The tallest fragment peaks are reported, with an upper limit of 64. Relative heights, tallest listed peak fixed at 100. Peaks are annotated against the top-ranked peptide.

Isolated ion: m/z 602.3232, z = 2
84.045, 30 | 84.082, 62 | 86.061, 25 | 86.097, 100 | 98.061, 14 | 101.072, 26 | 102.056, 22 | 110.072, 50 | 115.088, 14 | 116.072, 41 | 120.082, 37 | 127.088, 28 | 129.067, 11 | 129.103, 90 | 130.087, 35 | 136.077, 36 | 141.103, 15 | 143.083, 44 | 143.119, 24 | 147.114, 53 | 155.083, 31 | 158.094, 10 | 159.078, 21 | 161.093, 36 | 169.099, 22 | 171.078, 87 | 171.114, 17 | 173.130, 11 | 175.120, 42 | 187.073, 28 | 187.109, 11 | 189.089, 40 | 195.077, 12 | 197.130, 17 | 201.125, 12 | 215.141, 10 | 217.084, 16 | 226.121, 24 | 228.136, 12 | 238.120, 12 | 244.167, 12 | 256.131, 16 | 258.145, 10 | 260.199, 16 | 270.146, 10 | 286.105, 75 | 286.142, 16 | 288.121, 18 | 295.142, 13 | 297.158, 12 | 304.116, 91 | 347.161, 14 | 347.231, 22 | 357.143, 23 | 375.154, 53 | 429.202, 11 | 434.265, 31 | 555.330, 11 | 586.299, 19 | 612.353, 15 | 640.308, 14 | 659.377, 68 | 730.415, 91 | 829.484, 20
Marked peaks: 147.114 y1 | 260.199 y2 | 347.231 y3 | 434.265 y4 | 659.377 y7 | 730.415 y8 | 829.484 y9 | 189.089 b2 | 304.116 b3 | 375.154 b4 | 129.103 y1-H2O | 130.087 y1-NH3 | 171.078 b2-H2O | 286.105 b3-H2O | 357.143 b4-H2O | 161.093 a2 | 347.161 a4 | 101.072 internal AG-CO | 127.088 internal GP-CO | 129.067 internal AG | 141.103 internal PA-CO | 143.119 internal AV-CO | 155.083 internal GP | 159.078 internal AS | 169.099 internal PA | 171.114 internal AV | 173.130 internal SL-CO | 187.073 internal DA | 201.125 internal SL | 217.084 internal TD | 226.121 internal AGP | 228.136 internal VAG | 238.120 internal PAS-H2O | 256.131 internal PAS | 286.142 internal DAV | 288.121 internal TDA | 297.158 internal AGPA | 84.082 K-NH3 immonium | 86.097 L/I immonium
What it could be:
  STDAVAGPASSLK (confident, 99%)
Modifications: none | Monoisotopic mass: 1202.6143 Da | Precursor mass error: +14.6 ppm | Explained intensity: 72% | Backbone bonds with an ion: 9 of 12 | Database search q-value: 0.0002 | Neutral mass: 1202.632 Da | Residues whose order the peaks leave open: S1-T2, G7-A9

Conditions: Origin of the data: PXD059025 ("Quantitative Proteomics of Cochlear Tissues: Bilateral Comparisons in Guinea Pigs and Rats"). Organisms in this study: Rattus norvegicus and Cavia porcellus. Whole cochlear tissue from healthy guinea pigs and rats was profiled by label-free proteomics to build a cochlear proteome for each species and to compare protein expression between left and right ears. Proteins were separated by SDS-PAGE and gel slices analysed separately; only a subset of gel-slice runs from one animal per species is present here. Sample details: run type: fraction series; material: cochlea (whole tissue); health: healthy; extract: SDS-PAGE in-gel trypsin digest; fraction: gel slice 2. Protease for the digest: trypsin. The instrument was Q Exactive, and the fragmentation method was HCD.